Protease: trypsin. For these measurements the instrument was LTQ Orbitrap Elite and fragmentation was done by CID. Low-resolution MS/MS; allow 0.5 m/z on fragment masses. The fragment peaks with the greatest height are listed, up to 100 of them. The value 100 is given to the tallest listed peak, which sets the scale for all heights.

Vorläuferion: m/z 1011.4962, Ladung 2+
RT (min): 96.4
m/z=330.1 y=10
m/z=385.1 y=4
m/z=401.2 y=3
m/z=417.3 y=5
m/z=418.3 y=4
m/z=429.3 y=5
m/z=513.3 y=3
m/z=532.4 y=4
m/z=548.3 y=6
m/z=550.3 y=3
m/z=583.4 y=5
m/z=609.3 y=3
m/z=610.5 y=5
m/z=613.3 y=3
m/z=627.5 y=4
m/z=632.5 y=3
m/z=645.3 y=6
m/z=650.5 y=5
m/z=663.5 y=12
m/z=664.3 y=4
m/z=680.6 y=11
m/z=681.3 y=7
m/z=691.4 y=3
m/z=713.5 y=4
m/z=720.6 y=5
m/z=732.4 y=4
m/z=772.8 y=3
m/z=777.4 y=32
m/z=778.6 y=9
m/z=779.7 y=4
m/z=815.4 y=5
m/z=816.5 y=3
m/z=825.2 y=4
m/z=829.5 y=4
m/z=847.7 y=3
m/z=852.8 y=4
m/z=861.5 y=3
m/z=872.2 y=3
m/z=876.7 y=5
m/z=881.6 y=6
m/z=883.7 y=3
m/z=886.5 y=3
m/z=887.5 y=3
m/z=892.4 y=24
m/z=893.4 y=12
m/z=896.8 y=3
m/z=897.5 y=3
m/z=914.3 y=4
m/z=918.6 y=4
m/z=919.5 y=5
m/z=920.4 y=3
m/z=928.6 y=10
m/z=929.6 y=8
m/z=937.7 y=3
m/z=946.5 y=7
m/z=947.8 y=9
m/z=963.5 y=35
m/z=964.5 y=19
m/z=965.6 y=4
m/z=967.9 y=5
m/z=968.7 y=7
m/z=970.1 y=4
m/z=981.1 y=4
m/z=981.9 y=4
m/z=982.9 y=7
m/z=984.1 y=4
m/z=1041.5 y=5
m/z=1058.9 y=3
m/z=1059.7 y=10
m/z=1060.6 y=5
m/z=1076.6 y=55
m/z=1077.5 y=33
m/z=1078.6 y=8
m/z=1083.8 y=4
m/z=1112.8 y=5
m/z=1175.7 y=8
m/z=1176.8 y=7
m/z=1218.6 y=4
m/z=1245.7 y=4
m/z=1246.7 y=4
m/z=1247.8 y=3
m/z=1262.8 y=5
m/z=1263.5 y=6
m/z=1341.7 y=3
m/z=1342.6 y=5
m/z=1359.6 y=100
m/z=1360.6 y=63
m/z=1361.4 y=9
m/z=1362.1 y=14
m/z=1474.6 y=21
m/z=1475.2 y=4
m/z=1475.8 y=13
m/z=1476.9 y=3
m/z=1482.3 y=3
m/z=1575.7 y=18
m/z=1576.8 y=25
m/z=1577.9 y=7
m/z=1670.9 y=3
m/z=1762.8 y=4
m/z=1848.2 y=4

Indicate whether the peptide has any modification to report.
No reportable modification.

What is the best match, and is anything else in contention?
FLSVTDPSVLADGGDMEIR
Confidence in the match: 0.99
Also possible: none close

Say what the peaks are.
b3-H2O at 330.1 | y3 at 417.3 | b4-H2O at 429.3 | y5 or b6 at 663.5 | y13++ at 680.6 | a7 at 732.4 | y7 at 777.4 | y7 iso1 at 778.6 | b8-H2O at 829.5 | y8 at 892.4 | y8 iso1 at 893.4 | b9-H2O at 928.6 | y9 at 963.5 | y9 iso1 at 964.5 | b10-H2O at 1041.5 | b10 at 1059.7 | b10 iso1 at 1060.6 | y10 at 1076.6 | y10 iso1 at 1077.5 | y11 at 1175.7 | y11 iso1 at 1176.8 | y12 at 1262.8 | y13 at 1359.6 | y13 iso1 at 1360.6 | y14 or b15 at 1474.6 | y15 at 1575.7

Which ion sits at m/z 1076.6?
Assignment for m/z 1076.6: y10, i.e. the last 10 residues (LADGGDMEIR), charge 1+.

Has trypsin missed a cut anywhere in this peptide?
No.